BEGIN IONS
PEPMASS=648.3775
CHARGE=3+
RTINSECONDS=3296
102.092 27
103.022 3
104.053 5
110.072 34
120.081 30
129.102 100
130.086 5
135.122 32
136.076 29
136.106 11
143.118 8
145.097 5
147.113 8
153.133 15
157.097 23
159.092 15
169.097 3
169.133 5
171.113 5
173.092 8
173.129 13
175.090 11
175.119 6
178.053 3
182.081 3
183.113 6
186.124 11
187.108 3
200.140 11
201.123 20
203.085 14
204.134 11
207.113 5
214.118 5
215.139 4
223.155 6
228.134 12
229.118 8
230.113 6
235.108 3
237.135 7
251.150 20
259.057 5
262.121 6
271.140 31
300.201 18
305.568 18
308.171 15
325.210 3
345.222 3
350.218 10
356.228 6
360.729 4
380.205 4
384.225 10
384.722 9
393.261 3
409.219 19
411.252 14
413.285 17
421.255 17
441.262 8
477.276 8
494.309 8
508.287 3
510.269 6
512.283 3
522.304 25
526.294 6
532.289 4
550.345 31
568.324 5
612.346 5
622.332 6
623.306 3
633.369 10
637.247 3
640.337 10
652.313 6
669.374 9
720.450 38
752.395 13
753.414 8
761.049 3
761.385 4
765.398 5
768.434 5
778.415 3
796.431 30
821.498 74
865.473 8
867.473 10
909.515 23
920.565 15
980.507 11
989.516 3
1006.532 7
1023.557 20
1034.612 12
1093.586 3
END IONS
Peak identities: 110.072 [imm(H)], 120.081 [imm(F)], 129.102 [a_2], 135.122 [y_1-H2O], 136.076 [imm(Y)], 136.106 [y_1-NH3], 143.118 [internal AV-CO], 145.097 [internal TA-CO], 153.133 [y_1], 157.097 [b_2], 171.113 [internal AV], 173.092 [internal TA], 173.129 [internal VT-CO], 183.113 [internal VT-H2O], 186.124 [internal VN-CO], 200.140 [internal NL-CO], 201.123 [internal VT], 214.118 [internal VN], 223.155 [internal HL-CO], 228.134 [internal NL], 237.135 [internal VH], 251.150 [internal HL], 271.140 [b_3], 300.201 [y_2], 308.171 [internal AVH], 325.210 [y_5(2+)], 350.218 [internal VHL], 356.228 [a_4], 360.729 [y_6(2+)], 384.225 [b_4], 409.219 [internal TAVH], 411.252 [y_7(2+)], 413.285 [y_3], 421.255 [internal AVHL], 477.276 [internal NLK(+6.02)D], 512.283 [b_9(2+)], 526.294 [internal LK(+6.02)DY], 550.345 [y_4], 612.346 [b_11(2+)], 633.369 [b_6], 720.450 [y_6], 768.434 [a_7], 778.415 [b_7-H2O], 796.431 [b_7], 821.498 [y_7], 909.515 [b_8], 920.565 [y_8], 1006.532 [b_9-NH3], 1023.557 [b_9], 1034.612 [y_9]
Top candidate: GVNLK(+6.02)DYLNVTAVHLFK(+6.02)
Probability correct: 99%
Modifications: a heavy SILAC label on K5 and a heavy SILAC label on K17; Formula: C78[13C]12H143N23O24; Calculated mass: 1942.1079 Da; Precursor error: +1.4 ppm; Cleavages seen: 14 of 16; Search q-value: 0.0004; Protein match: Coagulation factor XIII A chain (F13a1, Q8BH61); Location: 39-55; Taxon: Mus musculus; Residues the ladder does not order: G1-V2, K5-D6

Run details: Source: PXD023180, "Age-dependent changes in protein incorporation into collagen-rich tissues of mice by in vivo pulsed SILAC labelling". organism=Mus musculus. Recorded for this sample: treatment: pulsed SILAC heavy lysine diet. Cleaved with trypsin. Precursor fragmentation: HCD.